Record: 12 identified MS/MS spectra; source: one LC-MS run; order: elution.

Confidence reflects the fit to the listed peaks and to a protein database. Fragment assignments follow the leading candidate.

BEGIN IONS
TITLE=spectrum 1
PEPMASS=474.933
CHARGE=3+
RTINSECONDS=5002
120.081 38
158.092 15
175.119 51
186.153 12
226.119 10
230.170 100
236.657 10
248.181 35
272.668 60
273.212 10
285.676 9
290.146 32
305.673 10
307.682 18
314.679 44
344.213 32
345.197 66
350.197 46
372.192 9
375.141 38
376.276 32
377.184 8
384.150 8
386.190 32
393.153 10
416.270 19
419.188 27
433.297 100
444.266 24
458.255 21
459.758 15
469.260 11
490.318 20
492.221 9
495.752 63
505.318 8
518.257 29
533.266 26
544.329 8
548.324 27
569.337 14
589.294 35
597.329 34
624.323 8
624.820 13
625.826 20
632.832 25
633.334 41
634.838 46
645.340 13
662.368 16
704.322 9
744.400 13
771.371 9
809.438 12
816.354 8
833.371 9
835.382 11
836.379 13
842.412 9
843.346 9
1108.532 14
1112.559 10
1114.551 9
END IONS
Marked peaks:
120.081	Imm-F
230.170	cleaved tag
307.682	b3^2
344.213	b1
376.276	y1
416.270	y2-NH3
433.297	y2
458.255	b2
469.260	prec-NH3^3
495.752	b6^2
548.324	y3
597.329	b3-NH3
645.340	y4-NH3
662.368	y4
744.400	b4-NH3
809.438	y5
Best candidate: (tmt)-NNRFNDGK(tmt) 0.99
From protein: Regucalcin (RGN, Q15493)
Location: 99-106
Order taken from the database: none

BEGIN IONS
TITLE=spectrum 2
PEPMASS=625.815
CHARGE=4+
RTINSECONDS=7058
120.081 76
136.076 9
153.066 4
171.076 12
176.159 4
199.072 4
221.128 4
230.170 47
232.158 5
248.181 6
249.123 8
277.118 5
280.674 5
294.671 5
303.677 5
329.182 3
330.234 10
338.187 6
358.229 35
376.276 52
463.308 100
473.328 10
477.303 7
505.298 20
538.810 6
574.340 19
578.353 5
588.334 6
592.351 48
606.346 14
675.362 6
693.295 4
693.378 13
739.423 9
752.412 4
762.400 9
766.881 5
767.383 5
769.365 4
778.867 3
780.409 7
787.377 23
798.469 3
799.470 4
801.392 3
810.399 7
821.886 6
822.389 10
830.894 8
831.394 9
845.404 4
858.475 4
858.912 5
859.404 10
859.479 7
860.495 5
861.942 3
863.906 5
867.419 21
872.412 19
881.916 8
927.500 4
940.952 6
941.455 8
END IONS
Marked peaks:
120.081	Imm-F
136.076	Imm-Y
221.128	internal FT-CO
230.170	cleaved tag
232.158	y2^2
249.123	internal FT
277.118	internal FE
330.234	a1
358.229	b1
376.276	y1
463.308	y2
477.303	a2
505.298	b2
574.340	y3-H2O
578.353	a3
588.334	b3-H2O
592.351	y3
606.346	b3
675.362	b4-H2O
693.378	b4
739.423	y4
752.412	a5
762.400	b5-H2O
766.881	y11^2
767.383	y11^2+i
778.867	b12-NH3^2
780.409	b5
787.377	b12^2
801.392	y12-H2O^2
810.399	y12^2
821.886	b13-H2O^2
822.389	b13-H2O^2+i
830.894	b13^2
831.394	b13^2+i
872.412	b14-H2O^2
927.500	y6
Best candidate: (tmt)-QFTSSTSYNRGDSTFESK(tmt) 0.99
From protein: Fibrinogen alpha chain (FGA, P02671)
Location: 582-599
Order taken from the database: Y8-D12

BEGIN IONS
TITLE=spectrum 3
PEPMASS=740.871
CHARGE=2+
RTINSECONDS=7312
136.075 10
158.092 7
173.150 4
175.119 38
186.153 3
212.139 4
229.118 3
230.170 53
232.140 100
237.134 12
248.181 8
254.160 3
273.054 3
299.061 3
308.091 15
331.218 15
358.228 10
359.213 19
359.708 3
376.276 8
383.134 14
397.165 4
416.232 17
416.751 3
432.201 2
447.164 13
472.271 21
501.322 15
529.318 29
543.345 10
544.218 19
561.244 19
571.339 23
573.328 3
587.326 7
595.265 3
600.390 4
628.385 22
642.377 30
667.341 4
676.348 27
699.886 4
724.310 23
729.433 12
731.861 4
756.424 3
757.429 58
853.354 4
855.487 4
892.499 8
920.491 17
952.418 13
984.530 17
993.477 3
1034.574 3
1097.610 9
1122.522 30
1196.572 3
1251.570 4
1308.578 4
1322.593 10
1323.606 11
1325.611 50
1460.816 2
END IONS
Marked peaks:
136.075	Imm-Y
230.170	cleaved tag
308.091	y2
331.218	a1
359.213	b1
416.232	b2
447.164	y3-NH3
501.322	a3
529.318	b3
544.218	y4-NH3
561.244	y4
587.326	b8^2
600.390	a4
628.385	b4
667.341	b9^2
724.310	y5
729.433	a5
731.861	prec-H2O^2
757.429	b5
853.354	y6
892.499	a6
920.491	b6
952.418	y7
1122.522	y9
Best candidate: (tmt)-EGIVEYPRC(cam)E 0.99
Order taken from the database: P7-R8

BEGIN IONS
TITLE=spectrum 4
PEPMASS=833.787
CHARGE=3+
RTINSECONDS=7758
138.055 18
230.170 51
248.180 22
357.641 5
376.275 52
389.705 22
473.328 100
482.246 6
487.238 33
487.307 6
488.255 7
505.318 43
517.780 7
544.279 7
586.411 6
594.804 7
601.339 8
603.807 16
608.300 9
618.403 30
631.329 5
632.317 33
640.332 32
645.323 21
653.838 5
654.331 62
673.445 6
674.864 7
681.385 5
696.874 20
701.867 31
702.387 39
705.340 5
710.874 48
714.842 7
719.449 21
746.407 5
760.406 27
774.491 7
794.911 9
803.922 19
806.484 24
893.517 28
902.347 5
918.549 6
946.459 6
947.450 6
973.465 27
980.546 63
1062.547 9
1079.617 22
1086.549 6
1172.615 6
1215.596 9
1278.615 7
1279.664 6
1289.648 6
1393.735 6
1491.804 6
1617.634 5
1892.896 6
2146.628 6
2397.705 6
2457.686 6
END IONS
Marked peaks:
230.170	cleaved tag
376.275	y1
389.705	b4^2
482.246	b6^2
487.307	y2-H2O
505.318	y2
594.804	b9-H2O^2
603.807	b9^2
618.403	y3
645.323	b10-H2O^2
654.331	b10^2
701.867	b11-H2O^2
710.874	b11^2
719.449	y4
760.406	b12^2
794.911	b13-H2O^2
803.922	b13^2
806.484	y5
893.517	y6
946.459	b6-NH3
980.546	y7
1062.547	b7
1079.617	y8
1289.648	b10-H2O
Best candidate: (tmt)-YNRDANVSGTLVSSSTLEK(tmt) 0.99
From protein: PRKC apoptosis WT1 regulator protein (PAWR, Q96IZ0)
Location: 252-270
Order taken from the database: Y1-D4, A5-N6, S8-G9

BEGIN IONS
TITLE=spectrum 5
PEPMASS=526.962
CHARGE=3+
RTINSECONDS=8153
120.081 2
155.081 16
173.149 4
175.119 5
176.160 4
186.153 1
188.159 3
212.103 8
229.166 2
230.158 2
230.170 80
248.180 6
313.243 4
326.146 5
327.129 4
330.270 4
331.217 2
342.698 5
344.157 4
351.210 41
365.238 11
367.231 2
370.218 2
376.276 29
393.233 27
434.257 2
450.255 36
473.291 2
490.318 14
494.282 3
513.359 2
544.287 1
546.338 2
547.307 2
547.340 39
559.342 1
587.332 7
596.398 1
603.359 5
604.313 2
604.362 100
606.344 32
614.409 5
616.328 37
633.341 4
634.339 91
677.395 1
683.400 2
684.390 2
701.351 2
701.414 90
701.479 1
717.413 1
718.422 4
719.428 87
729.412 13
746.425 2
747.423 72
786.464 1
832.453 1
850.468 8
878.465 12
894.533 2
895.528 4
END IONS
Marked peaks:
155.081	internal GP
212.103	internal PGG
230.170	cleaved tag
326.146	internal PGGN
342.698	y5-NH3^2
351.210	y5^2
365.238	a1
376.276	y1
393.233	b1
450.255	b2
473.291	y2-NH3
490.318	y2
547.307	b3
547.340	y3
587.332	y4-NH3
604.362	y4
606.344	a4
616.328	b4-H2O
634.339	b4
684.390	y5-NH3
701.414	y5
719.428	a5
729.412	b5-H2O
747.423	b5
832.453	y6
850.468	a6
878.465	b6
Best candidate: (tmt)-YGPSLMPGGNK(tmt) 0.99
From protein: 6-phosphogluconate dehydrogenase, decarboxylating (PGD, P52209)
Location: 137-147
Order taken from the database: none

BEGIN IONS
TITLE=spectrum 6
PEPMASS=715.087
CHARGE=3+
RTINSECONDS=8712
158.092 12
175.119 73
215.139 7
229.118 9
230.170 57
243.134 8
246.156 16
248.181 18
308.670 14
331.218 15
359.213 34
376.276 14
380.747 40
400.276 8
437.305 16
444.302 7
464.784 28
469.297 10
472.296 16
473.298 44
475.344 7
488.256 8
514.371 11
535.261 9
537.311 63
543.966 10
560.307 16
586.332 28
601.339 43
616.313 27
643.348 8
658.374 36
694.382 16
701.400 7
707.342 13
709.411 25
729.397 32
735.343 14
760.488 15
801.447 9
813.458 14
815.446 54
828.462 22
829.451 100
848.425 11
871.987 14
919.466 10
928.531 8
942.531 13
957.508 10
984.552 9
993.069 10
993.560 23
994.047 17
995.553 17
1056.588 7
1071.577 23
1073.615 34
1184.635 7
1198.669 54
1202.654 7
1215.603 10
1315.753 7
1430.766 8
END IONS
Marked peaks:
158.092	y1-NH3
175.119	y1
230.170	cleaved tag
464.784	b4-NH3^2
473.298	b4^2
514.371	y4
694.382	b8^2
709.411	prec-NH3^3
815.446	b10^2
871.987	b11^2
928.531	b12^2
1198.669	y10
Best candidate: (tmt)-SK(tmt)RDPSEEIEILLR 0.90
Order taken from the database: S1-D4, P5-E8, I9-E10

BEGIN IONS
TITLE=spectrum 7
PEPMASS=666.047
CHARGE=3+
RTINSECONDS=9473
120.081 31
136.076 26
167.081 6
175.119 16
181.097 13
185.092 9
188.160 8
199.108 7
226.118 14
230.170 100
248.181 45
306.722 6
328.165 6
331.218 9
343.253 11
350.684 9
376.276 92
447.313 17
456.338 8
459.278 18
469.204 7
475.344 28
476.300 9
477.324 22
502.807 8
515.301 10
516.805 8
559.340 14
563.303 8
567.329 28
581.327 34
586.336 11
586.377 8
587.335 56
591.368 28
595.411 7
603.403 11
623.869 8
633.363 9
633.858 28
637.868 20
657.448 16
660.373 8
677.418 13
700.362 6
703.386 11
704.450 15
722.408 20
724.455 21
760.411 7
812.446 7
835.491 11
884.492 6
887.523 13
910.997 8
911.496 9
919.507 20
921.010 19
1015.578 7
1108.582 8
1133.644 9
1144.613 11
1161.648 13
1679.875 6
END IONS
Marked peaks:
136.076	Imm-Y
230.170	cleaved tag
306.722	b3^2
343.253	b1
376.276	y1
456.338	b2
477.324	y2
516.805	b6^2
581.327	b7^2
591.368	y3
595.411	b3-NH3
637.868	b8^2
660.373	prec-NH3^3
703.386	b9^2
722.408	y4
724.455	b4-NH3
760.411	b10^2
835.491	y5
887.523	b5-NH3
1015.578	b6-NH3
1133.644	a7
1144.613	b7-NH3
1161.648	b7
Best candidate: (tmt)-LLREYQELMNTK(tmt) 0.99
From protein: Keratin, type II cytoskeletal 5 (KRT5, P13647)
Location: 449-460
Order taken from the database: E4-Q6

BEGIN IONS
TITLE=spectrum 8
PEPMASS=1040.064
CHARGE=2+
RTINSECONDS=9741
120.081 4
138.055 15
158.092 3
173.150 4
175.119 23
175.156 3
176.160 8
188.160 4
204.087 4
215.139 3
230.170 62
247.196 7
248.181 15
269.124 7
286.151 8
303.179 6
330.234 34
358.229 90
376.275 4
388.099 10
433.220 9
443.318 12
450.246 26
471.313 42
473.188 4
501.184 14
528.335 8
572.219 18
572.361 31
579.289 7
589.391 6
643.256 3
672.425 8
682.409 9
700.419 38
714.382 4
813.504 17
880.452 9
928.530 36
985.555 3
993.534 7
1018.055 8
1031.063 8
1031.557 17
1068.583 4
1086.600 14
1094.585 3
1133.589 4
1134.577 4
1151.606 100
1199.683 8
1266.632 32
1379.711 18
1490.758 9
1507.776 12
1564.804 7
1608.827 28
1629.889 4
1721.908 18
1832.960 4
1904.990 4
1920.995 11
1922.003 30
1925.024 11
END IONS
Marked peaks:
120.081	Imm-F
158.092	y1-NH3
175.119	y1
215.139	internal LT
230.170	cleaved tag
286.151	y2-NH3
303.179	y2
330.234	a1
358.229	b1
433.220	y3-NH3
443.318	a2
450.246	y3
471.313	b2
572.361	b3
579.289	y4
672.425	a4
682.409	b4-H2O
700.419	b4
813.504	b5
880.452	y7
928.530	b6
985.555	b7
993.534	y8
1031.063	prec-H2O^2
1031.557	prec-NH3^2
1068.583	b8-H2O
1086.600	b8
1094.585	y9
1133.589	y10-H2O
1134.577	y10-NH3
1151.606	y10
1199.683	b9
1266.632	y11
1379.711	y12
1490.758	y13-NH3
1507.776	y13
1608.827	y14
1629.889	b13
1721.908	y15
Best candidate: (tmt)-QLTQIDGTLSTIEFQR 0.99
From protein: Charged multivesicular body protein 4c (CHMP4C, Q96CF2)
Location: 78-93
Order taken from the database: S10-I12

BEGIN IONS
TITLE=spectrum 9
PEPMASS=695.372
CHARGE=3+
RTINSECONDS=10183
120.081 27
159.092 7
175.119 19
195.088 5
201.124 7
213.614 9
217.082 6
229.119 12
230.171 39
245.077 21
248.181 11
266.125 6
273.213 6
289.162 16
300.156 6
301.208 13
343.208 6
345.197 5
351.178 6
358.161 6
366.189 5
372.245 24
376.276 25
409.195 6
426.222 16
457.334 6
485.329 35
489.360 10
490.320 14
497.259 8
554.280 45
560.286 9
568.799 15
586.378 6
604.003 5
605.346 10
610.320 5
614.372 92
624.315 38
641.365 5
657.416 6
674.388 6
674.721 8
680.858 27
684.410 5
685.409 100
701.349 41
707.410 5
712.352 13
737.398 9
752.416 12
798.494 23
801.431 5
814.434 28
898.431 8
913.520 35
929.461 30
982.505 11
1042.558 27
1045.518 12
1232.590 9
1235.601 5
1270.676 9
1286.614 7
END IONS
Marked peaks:
120.081	Imm-F
175.119	y1
195.088	internal HG
201.124	internal ID-CO
213.614	y4^2
217.082	internal DE-CO
229.119	internal ID
230.171	cleaved tag
245.077	internal DE
266.125	internal GAH
273.213	a1
289.162	y3
300.156	internal AID
301.208	b1
351.178	y7^2
358.161	internal IDE
372.245	b2
409.195	y4-NH3
426.222	y4
457.334	a3
485.329	b3
497.259	y5
554.280	y6
586.378	a4
614.372	b4
657.416	a5
685.409	b5
701.349	y7
798.494	b6
814.434	y8
913.520	b7
929.461	y9
1042.558	b8
1270.676	b10
1286.614	y12
Best candidate: (tmt)-AALEAIDELDLFGAHGGR 0.99
From protein: Phosphorylase b kinase regulatory subunit alpha, liver isoform (PHKA2, P46019)
Location: 207-224
Order taken from the database: none

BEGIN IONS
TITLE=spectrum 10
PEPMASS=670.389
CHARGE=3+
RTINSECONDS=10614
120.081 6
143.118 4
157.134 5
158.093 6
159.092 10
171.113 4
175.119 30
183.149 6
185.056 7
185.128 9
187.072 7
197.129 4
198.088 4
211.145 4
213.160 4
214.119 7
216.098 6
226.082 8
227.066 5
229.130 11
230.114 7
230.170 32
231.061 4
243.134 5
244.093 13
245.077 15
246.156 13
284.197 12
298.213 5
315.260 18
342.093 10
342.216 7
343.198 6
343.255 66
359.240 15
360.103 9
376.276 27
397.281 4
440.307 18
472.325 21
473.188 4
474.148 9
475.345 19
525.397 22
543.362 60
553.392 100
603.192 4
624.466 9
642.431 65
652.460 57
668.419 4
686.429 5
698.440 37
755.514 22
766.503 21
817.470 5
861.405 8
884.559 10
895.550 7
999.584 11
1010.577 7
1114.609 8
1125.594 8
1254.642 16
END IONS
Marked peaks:
143.118	internal VA-CO
157.134	internal AI-CO
158.093	y1-NH3
171.113	internal VA
175.119	y1
183.149	internal PI-CO
185.128	internal AI
211.145	internal PI
213.160	internal IV
214.119	internal VN
216.098	internal NE-CO
226.082	internal NE-H2O
227.066	internal ED-H2O
229.130	y2-NH3
230.170	cleaved tag
231.061	internal DD
243.134	internal EL
244.093	internal NE
245.077	internal ED
246.156	y2
284.197	internal LVA
298.213	internal AII
315.260	a1
342.093	internal EDD-H2O
342.216	y3-NH3
343.255	b1
359.240	y3
360.103	internal EDD
397.281	internal LVAI
440.307	b2
472.325	y4
473.188	internal DDEL
474.148	internal NEDD
525.397	a3
543.362	y5
553.392	b3
624.466	a4
642.431	y6
652.460	b4
755.514	y7
766.503	b5
884.559	y8
895.550	b6
999.584	y9
1010.577	b7
1114.609	y10
1125.594	b8
1254.642	b9
Best candidate: (tmt)-LPIVNEDDELVAIIAR 0.99
From protein: Inosine-5'-monophosphate dehydrogenase 2 (IMPDH2, P12268)
Location: 209-224
Order taken from the database: none

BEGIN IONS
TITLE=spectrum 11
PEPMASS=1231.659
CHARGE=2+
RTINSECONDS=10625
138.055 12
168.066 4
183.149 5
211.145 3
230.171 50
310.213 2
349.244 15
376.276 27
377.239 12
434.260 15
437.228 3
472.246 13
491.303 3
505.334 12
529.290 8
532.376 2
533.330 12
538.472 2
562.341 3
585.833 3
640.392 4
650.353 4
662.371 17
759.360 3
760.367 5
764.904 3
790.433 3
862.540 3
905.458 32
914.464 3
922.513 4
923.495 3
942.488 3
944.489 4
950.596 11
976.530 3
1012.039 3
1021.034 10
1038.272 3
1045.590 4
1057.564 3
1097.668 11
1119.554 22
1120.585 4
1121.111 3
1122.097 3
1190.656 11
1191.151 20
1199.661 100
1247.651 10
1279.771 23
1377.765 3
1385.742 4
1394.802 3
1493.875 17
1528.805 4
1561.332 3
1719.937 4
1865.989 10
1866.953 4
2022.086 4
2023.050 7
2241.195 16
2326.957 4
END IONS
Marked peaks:
230.171	cleaved tag
349.244	a1
376.276	y1
377.239	b1
434.260	b2
505.334	a3
532.376	y2
533.330	b3
662.371	b4
790.433	b5
862.540	y5-NH3
905.458	b6
950.596	y6
1097.668	y7
1119.554	b8
1199.661	prec-CH4SO^2
1279.771	y9-CH4SO
1394.802	y10-CH4SO
1493.875	y11-CH4SO
1865.989	y14-CH4SO
1866.953	b15-CH4SO
2022.086	y16-CH4SO
2023.050	b16-CH4SO
Best candidate: (tmt)-FGVEQDVDM(ox)VFASFIRK(tmt) 0.99
From protein: Pyruvate kinase PKM (PKM, P14618)
Location: 231-247
Order taken from the database: V7-D8, M9-V10, A12-I15

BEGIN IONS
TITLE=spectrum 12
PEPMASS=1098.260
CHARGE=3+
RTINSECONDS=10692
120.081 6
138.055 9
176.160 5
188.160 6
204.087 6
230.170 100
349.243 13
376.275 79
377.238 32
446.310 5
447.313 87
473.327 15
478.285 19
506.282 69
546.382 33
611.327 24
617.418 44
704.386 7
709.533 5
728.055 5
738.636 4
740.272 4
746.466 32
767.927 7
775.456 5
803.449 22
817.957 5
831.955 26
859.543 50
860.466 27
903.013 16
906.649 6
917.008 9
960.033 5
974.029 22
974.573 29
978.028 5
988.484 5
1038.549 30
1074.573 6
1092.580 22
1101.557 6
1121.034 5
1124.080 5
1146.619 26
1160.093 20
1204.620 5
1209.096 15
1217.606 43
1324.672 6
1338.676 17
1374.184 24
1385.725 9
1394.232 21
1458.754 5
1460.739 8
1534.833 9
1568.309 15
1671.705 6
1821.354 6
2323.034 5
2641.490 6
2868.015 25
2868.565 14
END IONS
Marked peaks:
120.081	Imm-F
230.170	cleaved tag
349.243	a1
376.275	y1
377.238	b1
447.313	y2
478.285	a2
506.282	b2
546.382	y3
611.327	b8^2
617.418	y4
704.386	b4
746.466	y5
767.927	b11^2
775.456	a5
803.449	b5
831.955	b12^2
859.543	y6
860.466	b13^2
917.008	b14^2
974.029	b15^2
974.573	y7
1038.549	b16^2
1092.580	prec-NH3^3
1146.619	y9
1160.093	b19^2
1204.620	b8-NH3
1209.096	b20-NH3^2
1217.606	b20^2
1338.676	b22^2
1374.184	b23^2
1385.725	y24-NH3^2
1394.232	y24^2
1458.754	y25^2
1460.739	y12
1534.833	b11
Best candidate: (tmt)-FEPTVFRDTLVQGLNEAGDDLEAVAK(tmt) 0.90
From protein: eIF5-mimic protein 1 (BZW2, Q9Y6E2)
Location: 25-50
Order taken from the database: P3-T4, F6-D8, T9-V11, G18-D19

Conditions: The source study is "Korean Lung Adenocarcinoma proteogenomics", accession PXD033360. Sample: Homo sapiens. Sample details: material: lung tissue; clinical group: never-smoker lung adenocarcinoma without EGFR or ALK alteration; extract: tryptic peptides, high-pH reversed-phase fraction, global proteome; fraction: 17. The sample was digested using trypsin. The instrument was Q Exactive, and the fragmentation method was HCD.